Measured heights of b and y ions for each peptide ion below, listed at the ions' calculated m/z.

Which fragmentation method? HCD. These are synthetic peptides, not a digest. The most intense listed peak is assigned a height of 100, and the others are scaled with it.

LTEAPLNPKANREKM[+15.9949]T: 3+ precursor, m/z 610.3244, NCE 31
120.066 1 = y1
215.139 40 = b2
267.101 2 = y2
344.182 7 = b3
395.196 1 = y3
415.219 5 = b4
497.261 1 = y8^2
512.271 1 = b5
524.238 1 = y4
545.787 8 = y9^2
602.809 10 = y10^2
659.351 4 = y11^2
680.340 1 = y5
707.877 100 = y12^2
739.398 1 = b7
743.396 59 = y13^2
781.936 1 = b14^2
794.383 2 = y6
807.917 95 = y14^2
858.441 50 = y15^2
865.420 4 = y7
993.515 2 = y8
1090.567 14 = y9
1204.610 3 = y10
1317.694 1 = y11
1414.747 1 = y12

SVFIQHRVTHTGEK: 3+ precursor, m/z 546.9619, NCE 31
147.113 7 = y1
187.108 14 = b2
333.177 3 = y3
334.176 5 = b3
434.225 3 = y4
464.254 3 = y8^2
532.783 5 = y9^2
571.283 3 = y5
596.813 12 = y10^2
653.355 23 = y11^2
653.854 20 = b11^2
672.331 2 = y6
726.889 100 = y12^2
746.886 5 = b13^2

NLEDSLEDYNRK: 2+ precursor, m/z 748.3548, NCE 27
147.113 5 = y1
228.134 100 = b2
303.214 6 = y2
357.177 40 = b3
417.257 13 = y3
472.204 25 = b4
512.757 19 = y8^2
559.236 17 = b5
570.270 25 = y9^2
580.320 50 = y4
634.791 80 = y10^2
672.320 10 = b6
675.302 3 = b11^2
691.333 41 = y11^2
695.347 46 = y5
801.362 10 = b7
824.390 65 = y6
916.389 14 = b8
937.474 35 = y7
1024.506 69 = y8
1139.533 91 = y9
1268.575 99 = y10

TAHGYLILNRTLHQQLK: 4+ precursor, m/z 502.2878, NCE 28
147.113 9 = y1
173.092 14 = b2
258.661 2 = y4^2
260.197 2 = y2
310.151 12 = b3
322.164 3 = b6^2
327.190 4 = y5^2
414.231 2 = b11^3
417.582 10 = y10^3
455.277 11 = y11^3
492.972 3 = y12^3
497.612 8 = b13^3
516.314 13 = y4
530.236 13 = b5
540.299 4 = b14^3
566.333 16 = y14^3
569.328 38 = y9^2
570.320 7 = b10^2
582.985 13 = b15^3
612.020 61 = y15^3
620.844 4 = b11^2
625.870 100 = y10^2
635.699 8 = y16^3
643.320 40 = b6
653.373 7 = y5
677.385 7 = b12^2
682.412 33 = y11^2
738.954 11 = y12^2
756.404 7 = b7
848.996 4 = y14^2

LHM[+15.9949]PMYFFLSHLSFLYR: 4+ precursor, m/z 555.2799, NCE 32
175.119 29 = y1
251.150 22 = b2
338.182 30 = y2
398.186 62 = b3
451.266 16 = y3
468.259 46 = y7^2
495.238 16 = b4
511.775 64 = y8^2
568.317 53 = y9^2
598.335 24 = y4
626.279 55 = b5
641.851 100 = y10^2
685.367 84 = y5
715.385 49 = y11^2
789.342 23 = b6
796.917 35 = y12^2
798.451 65 = y6
935.510 26 = y7
1022.542 44 = y8
1135.626 19 = y9

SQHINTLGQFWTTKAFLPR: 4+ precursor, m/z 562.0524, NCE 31
175.119 5 = y1
216.098 4 = b2
272.172 13 = y2
290.646 3 = b5^2
341.169 12 = b6^2
353.157 14 = b3
366.232 2 = y6^2
385.256 8 = y3
397.711 3 = b7^2
416.756 3 = y7^2
422.905 1 = y10^3
426.222 1 = b8^2
466.241 15 = b4
467.279 14 = y8^2
490.251 1 = b9^2
532.324 12 = y4
560.319 32 = y9^2
580.284 14 = b5
603.361 26 = y5
633.853 39 = y10^2
681.331 47 = b6
697.883 8 = y11^2
726.393 100 = y12^2
731.456 12 = y6
782.935 7 = y13^2
794.416 5 = b7
832.504 17 = y7
851.437 3 = b8
933.552 25 = y8
979.496 2 = b9
1119.631 9 = y9
1266.699 4 = y10

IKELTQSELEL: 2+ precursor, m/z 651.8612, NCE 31
132.102 81 = y1
242.186 27 = b2
261.145 26 = y2
357.213 4 = b6^2
371.229 34 = b3
374.229 13 = y3
400.729 4 = b7^2
465.251 17 = b8^2
484.313 25 = b4
503.271 2 = y4
521.793 3 = b9^2
585.361 16 = b5
586.314 3 = b10^2
590.303 2 = y5
713.419 27 = b6
718.362 2 = y6
800.451 20 = b7
819.409 2 = y7
929.494 100 = b8
1042.578 53 = b9
1171.620 28 = b10
1189.631 5 = y10

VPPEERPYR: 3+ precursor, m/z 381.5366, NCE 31
175.119 5 = y1
197.128 3 = b2
218.121 1 = y3^2
296.172 4 = y4^2
338.182 1 = y2
360.693 18 = y5^2
425.214 4 = y6^2
435.235 6 = y3
473.741 100 = y7^2
522.267 21 = y8^2
591.336 1 = y4
720.379 1 = y5
849.421 1 = y6
946.474 1 = y7

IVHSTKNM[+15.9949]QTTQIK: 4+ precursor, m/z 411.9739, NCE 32
147.113 73 = y1
260.197 33 = y2
350.219 31 = b3
464.239 24 = b8^2
478.245 100 = y12^3
489.303 86 = y4
511.268 55 = y13^3
590.351 48 = y5
648.335 72 = y11^2

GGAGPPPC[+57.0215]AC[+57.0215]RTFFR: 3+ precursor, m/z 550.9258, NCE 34
115.050 2 = b2
175.119 14 = y1
186.087 7 = b3
243.109 7 = b4
322.187 1 = y2
340.162 1 = b5
437.214 1 = b6
469.256 1 = y3
479.240 1 = y7^2
534.267 2 = b7
559.255 4 = y8^2
570.303 1 = y4
607.781 44 = y9^2
656.308 100 = y10^2
704.834 50 = y11^2
733.345 35 = y12^2
768.864 4 = y13^2
797.374 1 = y14^2
1214.556 2 = y9
1311.609 1 = y10

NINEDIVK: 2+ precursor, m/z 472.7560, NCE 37
147.113 91 = y1
228.134 30 = b2
246.181 81 = y2
342.177 3 = b3
359.265 33 = y3
474.292 36 = y4
603.335 18 = y5
717.378 100 = y6
830.462 4 = y7

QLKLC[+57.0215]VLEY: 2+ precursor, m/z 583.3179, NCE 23
182.081 82 = y1
242.150 12 = b2
311.124 54 = y2
370.245 3 = b3
371.718 14 = b6^2
424.208 20 = y3
428.260 27 = b7^2
483.329 4 = b4
492.781 100 = b8^2
523.276 4 = y4
643.360 7 = b5
683.307 4 = y5
742.428 37 = b6
796.391 4 = y6
855.512 78 = b7
924.486 23 = y7
984.555 47 = b8
1037.570 3 = y8